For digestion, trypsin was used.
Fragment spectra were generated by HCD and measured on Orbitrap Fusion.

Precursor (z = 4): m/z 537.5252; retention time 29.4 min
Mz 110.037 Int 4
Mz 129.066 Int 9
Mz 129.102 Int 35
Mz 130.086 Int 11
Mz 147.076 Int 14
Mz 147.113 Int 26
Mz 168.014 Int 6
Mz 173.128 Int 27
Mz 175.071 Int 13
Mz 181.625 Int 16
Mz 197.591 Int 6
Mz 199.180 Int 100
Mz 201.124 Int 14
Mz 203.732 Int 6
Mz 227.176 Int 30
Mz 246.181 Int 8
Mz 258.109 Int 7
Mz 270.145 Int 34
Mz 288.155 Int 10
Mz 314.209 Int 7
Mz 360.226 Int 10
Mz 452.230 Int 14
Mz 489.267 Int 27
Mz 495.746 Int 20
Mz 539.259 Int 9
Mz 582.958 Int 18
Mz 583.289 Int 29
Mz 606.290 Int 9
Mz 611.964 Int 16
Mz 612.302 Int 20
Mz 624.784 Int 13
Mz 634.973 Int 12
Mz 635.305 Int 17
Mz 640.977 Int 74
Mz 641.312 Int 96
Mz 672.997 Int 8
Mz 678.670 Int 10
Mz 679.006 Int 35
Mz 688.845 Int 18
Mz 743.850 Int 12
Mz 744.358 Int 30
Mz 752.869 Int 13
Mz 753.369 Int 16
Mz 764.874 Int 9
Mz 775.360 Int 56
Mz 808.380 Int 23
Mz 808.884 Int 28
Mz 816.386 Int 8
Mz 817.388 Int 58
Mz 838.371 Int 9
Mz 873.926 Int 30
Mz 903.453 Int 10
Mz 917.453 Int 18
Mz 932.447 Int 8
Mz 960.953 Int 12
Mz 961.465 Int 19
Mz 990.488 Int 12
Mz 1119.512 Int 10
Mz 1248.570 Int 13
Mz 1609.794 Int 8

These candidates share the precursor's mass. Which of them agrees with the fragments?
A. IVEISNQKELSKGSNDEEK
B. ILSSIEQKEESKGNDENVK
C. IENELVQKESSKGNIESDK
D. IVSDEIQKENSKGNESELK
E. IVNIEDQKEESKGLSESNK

B, that is, ILSSIEQKEESKGNDENVK. Matches (b and y ions) = 3 for A, 24 for B, 2 for C, 2 for D and 3 for E.

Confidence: firm
Labelled peaks: 147.11 y1 | 246.18 y2 | 360.23 y3 | 489.27 y4 | 775.36 y7 | 903.45 y8 | 452.23 y8^2 | 990.49 y9 | 495.75 y9^2 | 1119.51 y10 | 1248.57 y11 | 624.78 y11^2 | 688.85 y12^2 | 752.87 y13^2 | 817.39 y14^2 | 873.93 y15^2 | 582.96 y15^3 | 917.45 y16^2 | 611.96 y16^3 | 960.95 y17^2 | 640.98 y17^3 | 678.67 y18^3 | 227.18 b2 | 314.21 b3 | 129.10 y1-H2O | 130.09 y1-NH3 | 743.85 y13-H2O^2 | 744.36 y13-NH3^2 | 808.38 y14-H2O^2 | 808.88 y14-NH3^2 | 199.18 a2 | 147.08 internal-SS-CO | 173.13 internal-LS-CO | 175.07 internal-SS | 201.12 internal-LS | 258.11 internal-EQ | 270.15 internal-LSS-H2O | 288.16 internal-LSS | 583.29 y15^3+i | 612.30 y16^3+i | 641.31 y17^3+i | 753.37 y13^2+i